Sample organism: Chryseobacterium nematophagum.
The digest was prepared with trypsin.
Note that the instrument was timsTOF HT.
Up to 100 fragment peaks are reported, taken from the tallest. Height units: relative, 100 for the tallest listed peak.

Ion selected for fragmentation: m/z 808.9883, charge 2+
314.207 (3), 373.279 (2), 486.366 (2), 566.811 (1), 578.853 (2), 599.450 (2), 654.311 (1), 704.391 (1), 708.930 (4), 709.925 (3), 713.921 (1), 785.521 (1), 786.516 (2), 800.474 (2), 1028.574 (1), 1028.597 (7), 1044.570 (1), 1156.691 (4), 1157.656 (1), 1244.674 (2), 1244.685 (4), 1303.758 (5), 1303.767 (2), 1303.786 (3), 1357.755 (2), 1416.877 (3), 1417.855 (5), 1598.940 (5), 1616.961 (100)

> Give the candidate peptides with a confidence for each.
* SIIFKDQGEILLLK (confident, 99%)

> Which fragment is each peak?
- b3, 314.207
- y3, 373.279
- y4, 486.366
- y10^2+, 578.853
- y5, 599.450
- b6, 704.391
- y12^2+, 708.930
- y7, 785.521
- p-17^2+, 800.474
- y9, 1028.597
- y10, 1156.691
- b11, 1244.685
- y11, 1303.758
- b12, 1357.755
- p, 1616.961